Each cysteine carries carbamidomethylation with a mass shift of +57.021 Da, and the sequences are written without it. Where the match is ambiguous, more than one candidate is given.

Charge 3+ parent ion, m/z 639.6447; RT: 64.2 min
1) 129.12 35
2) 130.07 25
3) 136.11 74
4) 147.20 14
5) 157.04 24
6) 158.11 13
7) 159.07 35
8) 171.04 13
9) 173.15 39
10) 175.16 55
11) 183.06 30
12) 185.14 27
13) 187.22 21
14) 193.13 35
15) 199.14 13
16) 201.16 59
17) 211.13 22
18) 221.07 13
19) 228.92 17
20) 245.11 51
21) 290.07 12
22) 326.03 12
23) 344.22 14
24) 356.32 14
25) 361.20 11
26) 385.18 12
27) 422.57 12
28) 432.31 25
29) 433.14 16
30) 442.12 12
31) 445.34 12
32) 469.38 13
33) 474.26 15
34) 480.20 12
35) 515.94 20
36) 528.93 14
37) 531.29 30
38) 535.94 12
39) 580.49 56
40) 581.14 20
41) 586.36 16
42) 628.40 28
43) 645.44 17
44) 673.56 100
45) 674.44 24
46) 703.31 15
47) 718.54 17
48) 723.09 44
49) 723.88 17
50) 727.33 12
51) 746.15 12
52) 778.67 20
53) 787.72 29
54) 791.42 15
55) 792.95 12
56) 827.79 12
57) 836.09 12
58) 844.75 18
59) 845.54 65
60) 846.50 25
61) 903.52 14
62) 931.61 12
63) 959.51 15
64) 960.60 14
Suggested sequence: EVDEVADESLEDLAARR, probability 0.99
Modifications: none
Mass error: -0.0 ppm
Intensity explained: 27%
Cleavages seen: 6 of 16
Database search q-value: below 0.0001
From protein: dUTPase (MSMEI_5183, I7G7C4)
Precursor neutral mass: 1915.912 Da
Assignments: [(175.16, "y1"), (586.36, "y5"), (515.94, "y9^2+"), (580.49, "y10^2+"), (673.56, "y12^2+"), (787.72, "y14^2+"), (344.22, "b3"), (211.13, "b2-H2O"), (201.16, "a2"), (723.09, "y13^2+ or b13^2+")]

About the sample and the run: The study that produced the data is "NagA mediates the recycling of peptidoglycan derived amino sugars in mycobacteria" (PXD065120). The sample material stems from Mycolicibacterium smegmatis. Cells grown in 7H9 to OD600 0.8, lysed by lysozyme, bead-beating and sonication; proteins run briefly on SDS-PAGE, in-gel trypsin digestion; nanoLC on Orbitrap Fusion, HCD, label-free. Recorded for this sample: material: whole cells; medium: Middlebrook 7H9; time: mid-exponential phase (OD600 0.8); genotype: nagA deletion mutant. The digestion used trypsin. The experiment used Orbitrap Fusion as its mass spectrometer. Expect fragment mass errors of up to 0.5 m/z.